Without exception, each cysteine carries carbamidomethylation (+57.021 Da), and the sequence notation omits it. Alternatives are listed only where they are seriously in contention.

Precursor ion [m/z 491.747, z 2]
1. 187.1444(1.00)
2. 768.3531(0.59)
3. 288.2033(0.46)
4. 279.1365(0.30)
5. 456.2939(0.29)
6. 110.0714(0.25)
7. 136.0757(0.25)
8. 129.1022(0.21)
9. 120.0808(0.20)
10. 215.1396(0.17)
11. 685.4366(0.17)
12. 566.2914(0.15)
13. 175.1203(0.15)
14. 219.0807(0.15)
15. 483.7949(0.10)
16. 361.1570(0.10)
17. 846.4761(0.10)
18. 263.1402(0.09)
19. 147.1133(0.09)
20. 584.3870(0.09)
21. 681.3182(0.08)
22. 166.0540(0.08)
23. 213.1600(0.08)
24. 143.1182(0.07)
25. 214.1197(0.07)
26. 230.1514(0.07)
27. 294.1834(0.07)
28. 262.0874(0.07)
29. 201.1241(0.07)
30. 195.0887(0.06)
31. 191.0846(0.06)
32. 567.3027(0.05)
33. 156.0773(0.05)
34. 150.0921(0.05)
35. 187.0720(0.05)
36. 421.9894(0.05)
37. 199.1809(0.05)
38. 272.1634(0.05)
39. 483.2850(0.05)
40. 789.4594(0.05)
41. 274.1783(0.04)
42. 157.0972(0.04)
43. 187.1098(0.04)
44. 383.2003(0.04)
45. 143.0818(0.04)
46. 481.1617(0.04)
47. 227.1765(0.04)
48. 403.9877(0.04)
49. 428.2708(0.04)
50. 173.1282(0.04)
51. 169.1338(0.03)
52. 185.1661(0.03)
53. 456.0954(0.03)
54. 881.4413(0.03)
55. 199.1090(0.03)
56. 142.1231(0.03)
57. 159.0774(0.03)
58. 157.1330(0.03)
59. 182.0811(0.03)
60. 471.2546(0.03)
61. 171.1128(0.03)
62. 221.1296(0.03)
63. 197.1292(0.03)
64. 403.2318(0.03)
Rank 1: TLSDYDIR
Reliability: 99%
Modifications: none; Theoretical neutral mass: 981.4767 Da; Backbone bonds with an ion: 7 of 7; Observed mass: 981.479 Da; Stretches of unproven order: none
Peak labels: 136.0757: immonium Y; 173.1282: internal LS-CO; 175.1203: y1; 187.1444: a2; 197.1292: b2-H2O; 201.1241: internal LS; 215.1396: b2; 274.1783: a3; 288.2033: y2; 403.2318: y3; 566.2914: y4; 681.3182: y5; 768.3531: y6; 881.4413: y7

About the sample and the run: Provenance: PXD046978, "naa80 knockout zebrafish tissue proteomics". The specimen is from Danio rerio. Zebrafish carrying CRISPR knockout alleles of naa80, the actin N-terminal acetyltransferase, were used to test whether Naa80 acetylates actins in vivo. Skeletal muscle, heart and gut from wild-type, heterozygous and homozygous (two allele) adult fish were analysed by shotgun proteomics to read actin N-terminal acetylation status. Conditions of this sample: material: gut; genotype: wild type. Proteins were cut into peptides with trypsin. Instrument used: Orbitrap Exploris 480. Fragmentation used: HCD.